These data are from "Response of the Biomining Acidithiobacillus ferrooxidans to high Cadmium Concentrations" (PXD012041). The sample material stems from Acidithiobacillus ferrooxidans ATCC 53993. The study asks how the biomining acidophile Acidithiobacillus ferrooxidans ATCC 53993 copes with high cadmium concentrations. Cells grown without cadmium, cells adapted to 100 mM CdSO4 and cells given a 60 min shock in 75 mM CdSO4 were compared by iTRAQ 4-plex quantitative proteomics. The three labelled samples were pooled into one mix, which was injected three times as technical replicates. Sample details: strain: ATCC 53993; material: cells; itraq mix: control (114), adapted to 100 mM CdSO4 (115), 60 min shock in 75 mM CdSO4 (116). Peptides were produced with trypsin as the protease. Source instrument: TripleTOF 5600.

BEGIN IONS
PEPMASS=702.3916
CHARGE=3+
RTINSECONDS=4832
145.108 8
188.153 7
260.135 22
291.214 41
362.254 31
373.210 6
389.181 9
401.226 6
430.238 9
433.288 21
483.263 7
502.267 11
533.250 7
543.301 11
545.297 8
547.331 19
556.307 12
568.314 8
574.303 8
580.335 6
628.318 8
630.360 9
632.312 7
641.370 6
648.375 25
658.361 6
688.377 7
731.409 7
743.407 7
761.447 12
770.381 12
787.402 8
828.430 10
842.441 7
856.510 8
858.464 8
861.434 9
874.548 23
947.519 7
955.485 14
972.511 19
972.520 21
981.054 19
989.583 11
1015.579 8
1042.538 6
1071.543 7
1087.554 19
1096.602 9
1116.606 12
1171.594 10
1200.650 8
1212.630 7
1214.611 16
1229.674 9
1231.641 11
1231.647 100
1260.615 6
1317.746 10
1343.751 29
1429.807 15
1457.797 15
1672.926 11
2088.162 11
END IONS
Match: [iTRAQ4plex]-DLEREGK[iTRAQ4plex]DILTNAAK[iTRAQ4plex], 99%
PTMs: an iTRAQ 4-plex tag on the N-terminus, an iTRAQ 4-plex tag on K7 and an iTRAQ 4-plex tag on K15
Precursor error: -15.4 ppm
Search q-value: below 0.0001
Source protein: Ribulose bisphosphate carboxylase large chain 1 (cbbL1, P0C916)
Taxon: Acidithiobacillus ferrooxidans
Ions assigned:
y1: 291.214
y2: 362.254
y3: 433.288
y4: 547.331
y5: 648.375
y7: 874.548
y8: 989.583
b1: 260.135
b3: 502.267
b4: 658.361
b5: 787.402
b7: 1116.606
b8: 1231.647
b10: 1457.797
b12: 1672.926
y5-H2O: 630.360
y11-H2O: 1429.807
y13-NH3^2: 858.464
b5-NH3: 770.381
b8-NH3: 1214.611
b12-NH3^2: 828.430
cleaved tag: 145.108